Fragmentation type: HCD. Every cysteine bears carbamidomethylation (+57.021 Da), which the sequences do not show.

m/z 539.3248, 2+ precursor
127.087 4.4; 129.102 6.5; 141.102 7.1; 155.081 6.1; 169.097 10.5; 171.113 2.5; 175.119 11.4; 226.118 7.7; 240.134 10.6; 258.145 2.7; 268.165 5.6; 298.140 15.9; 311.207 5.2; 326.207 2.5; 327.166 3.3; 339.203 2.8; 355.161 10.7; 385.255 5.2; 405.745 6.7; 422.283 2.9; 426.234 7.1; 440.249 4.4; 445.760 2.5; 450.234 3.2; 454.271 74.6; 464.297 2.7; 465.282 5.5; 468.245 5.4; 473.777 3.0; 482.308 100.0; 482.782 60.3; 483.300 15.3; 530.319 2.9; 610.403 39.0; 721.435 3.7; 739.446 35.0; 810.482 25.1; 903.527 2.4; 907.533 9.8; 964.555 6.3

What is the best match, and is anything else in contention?
1. LGPAEKPPLR, 99%

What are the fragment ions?
y1 = 175.119 | y3 = 385.255 | y4 = 482.308 | y5 = 610.403 | y6 = 739.446 | y7 = 810.482 | y7²⁺ = 405.745 | y8 = 907.533 | y8²⁺ = 454.271 | y9 = 964.555 | y9²⁺ = 482.782 | b2 = 171.113 | b3 = 268.165 | b4 = 339.203 | b5 = 468.245 | b9 = 903.527 | y4-H2O = 464.297 | y4-NH3 = 465.282 | y6-H2O = 721.435 | y8-NH3²⁺ = 445.760 | y9-H2O²⁺ = 473.777 | b5-H2O = 450.234 | a4 = 311.207 | a5 = 440.249 | prec-H2O²⁺ = 530.319 | internal GP-CO = 127.087 | internal PA-CO = 141.102 | internal GP = 155.081 | internal PA = 169.097 | internal GPA = 226.118 | internal EK-H2O = 240.134 | internal EK = 258.145 | internal PAE = 298.140 | internal GPAE = 355.161 | internal PAEK = 426.234

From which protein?
CapZ-interacting protein (RCSD1, Q6JBY9), residues 231 to 240.

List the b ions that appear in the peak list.
b2, b3, b4, b5 and b9.